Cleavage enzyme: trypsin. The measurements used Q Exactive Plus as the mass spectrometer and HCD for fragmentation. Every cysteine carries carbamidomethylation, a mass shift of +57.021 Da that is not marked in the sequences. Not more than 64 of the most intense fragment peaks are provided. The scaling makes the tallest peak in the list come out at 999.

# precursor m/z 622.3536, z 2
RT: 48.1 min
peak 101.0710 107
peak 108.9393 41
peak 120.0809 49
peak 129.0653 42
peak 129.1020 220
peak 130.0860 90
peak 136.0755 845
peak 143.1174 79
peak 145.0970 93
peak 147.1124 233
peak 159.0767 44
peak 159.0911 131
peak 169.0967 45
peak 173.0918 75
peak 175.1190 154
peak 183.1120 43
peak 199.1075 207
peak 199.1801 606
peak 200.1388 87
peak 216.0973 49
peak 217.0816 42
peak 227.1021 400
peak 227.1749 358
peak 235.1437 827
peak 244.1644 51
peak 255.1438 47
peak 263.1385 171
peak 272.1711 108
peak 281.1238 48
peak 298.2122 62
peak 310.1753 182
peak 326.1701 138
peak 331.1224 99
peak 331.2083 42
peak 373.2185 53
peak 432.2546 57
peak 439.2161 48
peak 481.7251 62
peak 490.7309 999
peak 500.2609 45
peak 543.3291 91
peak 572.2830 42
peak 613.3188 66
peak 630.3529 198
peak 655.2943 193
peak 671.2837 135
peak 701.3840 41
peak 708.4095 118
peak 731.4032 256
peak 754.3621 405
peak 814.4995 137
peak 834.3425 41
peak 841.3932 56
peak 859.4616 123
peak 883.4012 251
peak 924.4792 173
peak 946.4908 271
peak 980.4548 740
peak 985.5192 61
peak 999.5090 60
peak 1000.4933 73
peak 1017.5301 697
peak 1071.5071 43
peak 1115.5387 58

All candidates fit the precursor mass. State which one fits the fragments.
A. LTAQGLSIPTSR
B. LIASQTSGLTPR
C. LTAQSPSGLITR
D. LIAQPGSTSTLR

Answer: B (LIASQTSGLTPR). Count of matched b and y ions: 1 for A, 12 for B, 1 for C and 5 for D.

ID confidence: very high, 99%
Assignments: imm Q (101.0710) | y1 (175.1190) | a2 (199.1801) | b2 (227.1749) | y2-NH3 (255.1438) | y2 (272.1711) | b3 (298.2122) | y3 (373.2185) | y10-H2O++ (500.2609) | y5 (543.3291) | y6 (630.3529) | b7 (701.3840) | y7 (731.4032) | y8 (859.4616) | y9 (946.4908) | y10 (1017.5301)
Further peaks fit a co-eluting peptide: TAM[Oxidation]SEYLTGVR, 2+, precursor 622.30. Ions: b2 (173.0918) | y3 (331.2083) | y4 (432.2546) | y8 (924.4792) | y9 (1071.5071)